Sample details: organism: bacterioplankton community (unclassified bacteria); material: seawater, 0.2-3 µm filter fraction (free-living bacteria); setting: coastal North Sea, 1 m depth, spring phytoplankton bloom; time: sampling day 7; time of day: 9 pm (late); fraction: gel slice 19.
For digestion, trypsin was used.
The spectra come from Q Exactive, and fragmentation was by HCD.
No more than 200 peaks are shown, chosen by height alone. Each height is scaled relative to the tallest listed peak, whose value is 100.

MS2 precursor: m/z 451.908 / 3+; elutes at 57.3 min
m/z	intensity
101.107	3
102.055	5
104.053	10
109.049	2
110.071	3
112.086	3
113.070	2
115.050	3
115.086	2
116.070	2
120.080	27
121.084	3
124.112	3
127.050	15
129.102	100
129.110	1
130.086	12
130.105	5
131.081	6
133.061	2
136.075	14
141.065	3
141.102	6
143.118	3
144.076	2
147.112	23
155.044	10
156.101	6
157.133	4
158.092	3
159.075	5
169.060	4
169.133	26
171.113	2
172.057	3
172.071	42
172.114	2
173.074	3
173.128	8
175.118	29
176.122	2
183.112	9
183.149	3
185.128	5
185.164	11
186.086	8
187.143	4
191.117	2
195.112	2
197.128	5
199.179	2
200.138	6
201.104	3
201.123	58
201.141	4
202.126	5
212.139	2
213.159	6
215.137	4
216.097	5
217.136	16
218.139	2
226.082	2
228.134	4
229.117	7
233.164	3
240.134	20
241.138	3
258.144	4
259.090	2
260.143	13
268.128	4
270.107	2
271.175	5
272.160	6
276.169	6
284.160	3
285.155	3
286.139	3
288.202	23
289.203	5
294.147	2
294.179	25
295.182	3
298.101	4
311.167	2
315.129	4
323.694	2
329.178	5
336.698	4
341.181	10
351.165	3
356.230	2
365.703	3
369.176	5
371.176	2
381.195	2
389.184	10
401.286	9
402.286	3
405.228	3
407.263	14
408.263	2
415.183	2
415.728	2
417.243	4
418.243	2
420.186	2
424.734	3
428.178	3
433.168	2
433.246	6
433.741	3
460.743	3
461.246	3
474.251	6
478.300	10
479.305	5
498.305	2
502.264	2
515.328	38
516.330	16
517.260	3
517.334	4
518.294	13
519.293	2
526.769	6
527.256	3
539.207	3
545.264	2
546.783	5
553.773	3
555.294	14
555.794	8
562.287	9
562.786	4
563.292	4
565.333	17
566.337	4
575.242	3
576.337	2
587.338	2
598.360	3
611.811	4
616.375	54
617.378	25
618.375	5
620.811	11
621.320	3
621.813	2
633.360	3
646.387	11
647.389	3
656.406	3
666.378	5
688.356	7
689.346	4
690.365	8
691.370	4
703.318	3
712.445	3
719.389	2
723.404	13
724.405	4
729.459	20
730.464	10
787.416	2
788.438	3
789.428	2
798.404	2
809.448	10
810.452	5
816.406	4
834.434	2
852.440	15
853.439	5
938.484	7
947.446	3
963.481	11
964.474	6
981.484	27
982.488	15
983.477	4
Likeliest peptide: IMKEEGTSALFK, probability 99%
PTMs: none
Calculated monoisotopic mass: 1352.7010 Da
Share of listed intensity explained: 33%
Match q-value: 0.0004
Measured neutral mass: 1352.702 Da
Order taken from the database: none
Annotated peaks: 101.107 is immonium K, 102.055 is immonium E, 104.053 is immonium M, 120.080 is immonium F, 121.084 is immonium F 13C, 129.102 is y1-H2O+, 130.086 is y1-NH3+, 130.105 is y1-H2O+ 13C, 147.112 is y1+, 217.136 is a2+, 218.139 is a2+ 13C, 272.160 is internal SAL, 276.169 is y2-H2O+, 294.179 is y2+, 295.182 is y2+ 13C, 389.184 is internal MKE, 407.263 is y3+, 408.263 is y3+ 13C, 478.300 is y4+, 479.305 is y4+ 13C, 502.264 is b4+, 546.783 is y10-NH3++, 555.294 is y10++, 555.794 is y10++ 13C, 565.333 is y5+, 566.337 is y5+ 13C, 611.811 is y11-H2O++, 620.811 is y11++, 666.378 is y6+, 723.404 is y7+, 724.405 is y7+ 13C, 834.434 is y8-H2O+, 852.440 is y8+, 853.439 is y8+ 13C, 947.446 is b9+, 963.481 is y9-H2O+, 981.484 is y9+, 982.488 is y9+ 13C